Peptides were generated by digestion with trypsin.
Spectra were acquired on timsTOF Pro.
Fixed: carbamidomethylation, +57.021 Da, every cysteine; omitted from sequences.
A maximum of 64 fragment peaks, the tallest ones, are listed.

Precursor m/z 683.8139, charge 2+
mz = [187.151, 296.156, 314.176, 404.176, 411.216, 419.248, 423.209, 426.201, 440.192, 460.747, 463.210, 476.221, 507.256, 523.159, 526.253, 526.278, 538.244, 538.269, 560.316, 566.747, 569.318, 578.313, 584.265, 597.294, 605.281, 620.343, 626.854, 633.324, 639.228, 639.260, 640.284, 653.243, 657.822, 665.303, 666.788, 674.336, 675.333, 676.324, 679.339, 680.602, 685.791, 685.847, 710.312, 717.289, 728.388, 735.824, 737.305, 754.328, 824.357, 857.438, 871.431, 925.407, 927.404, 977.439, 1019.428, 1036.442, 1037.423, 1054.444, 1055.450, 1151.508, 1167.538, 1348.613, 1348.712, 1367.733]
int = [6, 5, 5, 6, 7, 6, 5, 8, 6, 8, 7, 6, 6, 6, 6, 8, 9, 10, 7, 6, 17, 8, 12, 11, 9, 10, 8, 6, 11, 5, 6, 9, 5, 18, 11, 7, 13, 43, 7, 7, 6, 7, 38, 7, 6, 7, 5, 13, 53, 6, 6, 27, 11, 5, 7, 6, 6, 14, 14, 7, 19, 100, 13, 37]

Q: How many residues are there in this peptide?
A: Residues: 12.

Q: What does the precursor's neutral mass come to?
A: M = (m/z − 1.00728) × 2 = 1365.613 Da.

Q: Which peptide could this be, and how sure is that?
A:
- QALETNDGYAER [high]

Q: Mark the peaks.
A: 296.156 b3-NH3 | 404.176 y7-NH3++ | 463.210 y8++ | 526.253 b5-NH3 | 538.269 y4 | 584.265 y10++ | 640.284 b6-NH3 | 710.312 y6 | 754.328 b7-H2O | 824.357 y7 | 925.407 y8 | 1036.442 y9-H2O | 1037.423 y9-NH3 | 1054.444 y9 | 1055.450 y9 13C | 1167.538 y10

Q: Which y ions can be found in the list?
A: y4, y6, y7, y8, y9 and y10.

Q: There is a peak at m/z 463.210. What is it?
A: That peak, m/z 463.210, is y8++: the last 8 residues (TNDGYAER), charge 2+.

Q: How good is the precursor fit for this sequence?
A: Calculated m/z 683.8153 implies an error of -2.1 ppm.

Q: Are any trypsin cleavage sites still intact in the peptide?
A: None were missed.